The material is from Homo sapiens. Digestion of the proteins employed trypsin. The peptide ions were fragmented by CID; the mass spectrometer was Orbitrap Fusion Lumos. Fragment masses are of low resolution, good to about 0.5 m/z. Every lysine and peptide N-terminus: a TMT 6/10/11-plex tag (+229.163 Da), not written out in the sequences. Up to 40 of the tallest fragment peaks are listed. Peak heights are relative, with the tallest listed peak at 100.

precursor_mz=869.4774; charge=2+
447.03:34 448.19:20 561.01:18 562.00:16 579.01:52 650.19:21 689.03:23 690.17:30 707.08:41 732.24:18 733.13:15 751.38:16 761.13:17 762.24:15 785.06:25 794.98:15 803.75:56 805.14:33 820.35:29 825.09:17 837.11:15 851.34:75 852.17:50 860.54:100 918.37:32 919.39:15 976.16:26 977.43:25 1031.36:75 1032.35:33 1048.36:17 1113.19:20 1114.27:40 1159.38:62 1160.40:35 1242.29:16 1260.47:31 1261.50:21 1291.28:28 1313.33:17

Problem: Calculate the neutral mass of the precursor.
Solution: The expression (m/z − 1.00728) × 2 evaluates to 1736.940 Da.

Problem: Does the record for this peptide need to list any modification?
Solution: No.

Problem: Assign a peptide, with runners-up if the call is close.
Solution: SFLLDILGATGSDSL
Match confidence: 0.99

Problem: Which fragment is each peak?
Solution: y6-H2O (561.01), y6 (579.01), y7 (650.19), y8-H2O (689.03), b4 (690.17), y8 (707.08), b5 (805.14), y9 (820.35), parent-H2O²⁺ (860.54), b6 (918.37), b6 isotope (919.39), b7 (1031.36), b7 isotope (1032.35), y11 (1048.36), b9 (1159.38), b9 isotope (1160.40), b10 (1260.47), b10 isotope (1261.50)

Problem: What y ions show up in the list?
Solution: y6, y7, y8, y9 and y11.

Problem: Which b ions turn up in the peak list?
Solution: b4, b5, b6, b7, b9 and b10.

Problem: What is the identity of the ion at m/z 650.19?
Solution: m/z 650.19 is y7: the last 7 residues (ATGSDSL), charge 1+.

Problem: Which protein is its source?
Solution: ATP-dependent RNA helicase DDX3Y (DDX3Y, O15523), residues 427 to 441.